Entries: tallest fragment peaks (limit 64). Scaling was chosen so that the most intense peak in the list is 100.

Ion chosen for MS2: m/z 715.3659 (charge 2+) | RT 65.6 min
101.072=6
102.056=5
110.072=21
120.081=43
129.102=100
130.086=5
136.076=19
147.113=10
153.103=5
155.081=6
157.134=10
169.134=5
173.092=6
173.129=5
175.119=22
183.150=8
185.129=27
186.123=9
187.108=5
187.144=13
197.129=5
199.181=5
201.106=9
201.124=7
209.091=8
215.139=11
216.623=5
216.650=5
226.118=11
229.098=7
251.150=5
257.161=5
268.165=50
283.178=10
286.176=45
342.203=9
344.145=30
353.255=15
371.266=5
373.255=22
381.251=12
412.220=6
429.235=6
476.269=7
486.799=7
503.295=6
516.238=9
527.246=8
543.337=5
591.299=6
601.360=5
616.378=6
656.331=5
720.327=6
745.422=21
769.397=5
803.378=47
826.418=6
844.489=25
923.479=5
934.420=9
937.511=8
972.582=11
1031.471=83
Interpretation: LATLPMPDDSLEK
Conf.: very strong, 99%
Error: +0.2 ppm; Bonds covered: 8 of 12; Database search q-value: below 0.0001; Protein: PHD finger protein 20-like protein 1 (Phf20l1, Q8CCJ9); Observed mass: 1428.717 Da; Order not fixed by the main ion series: L1-A2, P7-D8, S10-E12
Fragment annotation: 102.056 -> imm E, 129.102 -> y1-H2O, 130.086 -> y1-NH3, 147.113 -> y1, 157.134 -> a2, 185.129 -> b2, 268.165 -> b3-H2O, 286.176 -> b3, 381.251 -> b4-H2O, 476.269 -> y4, 516.238 -> y9++, 591.299 -> y5, 803.378 -> y7, 934.420 -> y8, 1031.471 -> y9

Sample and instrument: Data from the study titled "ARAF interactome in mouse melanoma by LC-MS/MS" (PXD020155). Material from Mus musculus was analysed. Enzyme used for proteolysis: trypsin. The peptide ions were fragmented by HCD; the mass spectrometer was Q Exactive HF-X.